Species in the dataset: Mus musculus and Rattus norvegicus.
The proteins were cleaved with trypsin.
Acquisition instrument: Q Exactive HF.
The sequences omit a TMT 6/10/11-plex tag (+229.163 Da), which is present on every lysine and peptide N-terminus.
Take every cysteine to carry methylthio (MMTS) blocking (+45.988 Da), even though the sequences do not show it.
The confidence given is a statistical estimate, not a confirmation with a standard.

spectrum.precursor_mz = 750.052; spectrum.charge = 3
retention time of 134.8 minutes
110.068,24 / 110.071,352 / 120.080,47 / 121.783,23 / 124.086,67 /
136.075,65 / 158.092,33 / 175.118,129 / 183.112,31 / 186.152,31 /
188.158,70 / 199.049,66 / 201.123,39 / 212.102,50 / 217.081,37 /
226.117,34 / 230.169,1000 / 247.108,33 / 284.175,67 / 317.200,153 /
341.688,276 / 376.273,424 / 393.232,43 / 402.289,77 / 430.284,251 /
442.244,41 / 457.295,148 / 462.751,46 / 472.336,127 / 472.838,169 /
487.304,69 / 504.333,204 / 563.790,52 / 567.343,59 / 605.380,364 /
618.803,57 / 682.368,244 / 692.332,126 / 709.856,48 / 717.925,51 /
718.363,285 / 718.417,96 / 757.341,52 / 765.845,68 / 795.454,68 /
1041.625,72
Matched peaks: 376.273 (y1); 504.333 (y2); 605.380 (y3); 317.200 (b1); 430.284 (b2); 567.343 (b3); 284.175 (b3^2); 682.368 (b4); 341.688 (b4^2); 795.454 (b5); 462.751 (b6^2); 692.332 (b10^2); 765.845 (b11^2); 487.304 (y2-NH3); 618.803 (b9-H2O^2); 757.341 (b11-NH3^2); 402.289 (a2); 217.081 (internal SE); 110.071 (H immonium); 230.169 (intact tag)
Candidate sequences:
  SIHDIENSEEM[Oxidation]LTQK | very strong, 99%
Formula: C89[13C]8H160N22[15N]2O34S | Calculated monoisotopic mass: 2247.1459 Da | Intensity explained: 68% | Bonds covered: 11 of 14 | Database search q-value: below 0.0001 | Neutral mass: 2247.134 Da | Residues whose order the peaks leave open: N7-E10